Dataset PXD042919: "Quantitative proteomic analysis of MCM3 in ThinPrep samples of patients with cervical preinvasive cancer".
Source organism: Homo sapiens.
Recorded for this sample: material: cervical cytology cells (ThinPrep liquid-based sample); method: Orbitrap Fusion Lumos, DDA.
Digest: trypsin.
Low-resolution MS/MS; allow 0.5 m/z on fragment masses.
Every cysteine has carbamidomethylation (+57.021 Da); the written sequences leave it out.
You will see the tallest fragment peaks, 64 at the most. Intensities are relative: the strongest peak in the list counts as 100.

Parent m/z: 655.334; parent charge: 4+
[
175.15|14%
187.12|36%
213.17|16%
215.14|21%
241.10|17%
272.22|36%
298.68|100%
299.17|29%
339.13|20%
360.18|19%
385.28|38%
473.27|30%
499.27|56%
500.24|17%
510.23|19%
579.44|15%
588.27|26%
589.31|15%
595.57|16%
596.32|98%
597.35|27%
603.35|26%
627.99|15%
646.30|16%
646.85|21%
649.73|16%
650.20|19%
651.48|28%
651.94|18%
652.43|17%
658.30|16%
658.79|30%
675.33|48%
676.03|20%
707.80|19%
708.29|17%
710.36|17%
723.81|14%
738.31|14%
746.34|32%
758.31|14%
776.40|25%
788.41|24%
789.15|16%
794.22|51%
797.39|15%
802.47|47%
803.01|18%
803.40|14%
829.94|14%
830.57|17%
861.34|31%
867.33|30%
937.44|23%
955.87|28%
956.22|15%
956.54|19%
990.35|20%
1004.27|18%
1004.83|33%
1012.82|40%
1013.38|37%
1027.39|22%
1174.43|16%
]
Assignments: 175.15 = y1, 187.12 = a2, 215.14 = b2, 360.18 = y3, 473.27 = y4, 588.27 = y5, 658.30 = y6-NH3, 675.33 = y6, 746.34 = y7, 802.47 = b13++, 861.34 = y8, 937.44 = b16++
Match: TLQQRYEVLKTENPGDASDLQGR - fairly high, 90%
Elemental formula: C110H180N34O40
Calculated mass: 2617.3096 Da
Bonds covered: 9 of 22
Protein match: Periplakin (PPL, O60437)
Protein positions: 483-505